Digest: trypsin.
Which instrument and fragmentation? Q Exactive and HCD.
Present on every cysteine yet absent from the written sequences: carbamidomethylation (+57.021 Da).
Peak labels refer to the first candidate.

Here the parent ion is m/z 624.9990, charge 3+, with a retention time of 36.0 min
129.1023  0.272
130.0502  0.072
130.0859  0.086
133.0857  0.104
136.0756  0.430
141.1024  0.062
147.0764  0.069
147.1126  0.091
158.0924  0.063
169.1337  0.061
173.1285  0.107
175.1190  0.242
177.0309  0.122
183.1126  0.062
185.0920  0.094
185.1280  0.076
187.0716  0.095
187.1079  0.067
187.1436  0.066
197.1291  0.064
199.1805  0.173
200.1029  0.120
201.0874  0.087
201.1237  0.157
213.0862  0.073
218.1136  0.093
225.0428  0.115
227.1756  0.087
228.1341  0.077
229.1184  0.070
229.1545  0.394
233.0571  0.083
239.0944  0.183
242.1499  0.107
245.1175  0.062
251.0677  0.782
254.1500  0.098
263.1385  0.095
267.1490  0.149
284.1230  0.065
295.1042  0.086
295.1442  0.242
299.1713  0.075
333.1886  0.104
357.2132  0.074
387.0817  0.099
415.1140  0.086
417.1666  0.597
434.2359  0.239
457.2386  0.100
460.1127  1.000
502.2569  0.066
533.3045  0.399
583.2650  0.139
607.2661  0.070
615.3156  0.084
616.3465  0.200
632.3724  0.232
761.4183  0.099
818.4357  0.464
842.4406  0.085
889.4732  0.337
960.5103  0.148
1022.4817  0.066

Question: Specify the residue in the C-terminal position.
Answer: R, arginine.

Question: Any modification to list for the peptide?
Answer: Negative.

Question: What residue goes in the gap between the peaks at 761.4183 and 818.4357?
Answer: The observed gap, 57.0174, agrees with the residue mass of glycine (G), 57.0215.

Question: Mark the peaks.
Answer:
175.1190: y1+ +R
333.1886: y3+ +AS
434.2359: y4+ +T
533.3045: y5+ +V
632.3724: y6+ +V
761.4183: y7+ +E
818.4357: y8+ +G
889.4732: y9+ +A
960.5103: y10+ +A
187.1079: b2+ +VS
615.3156: b7+
842.4406: b9+ +LN
158.0924: y1-NH3+
200.1029: internal GAA
299.1713: internal ALN

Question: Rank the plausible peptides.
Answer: VSQTGAALNAAAGEVVTASR (prob. 99%)

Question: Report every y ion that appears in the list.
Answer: y1, y3, y4, y5, y6, y7, y8, y9 and y10.

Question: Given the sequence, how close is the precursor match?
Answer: The m/z should be 624.9973 in theory, so the error is +2.7 ppm.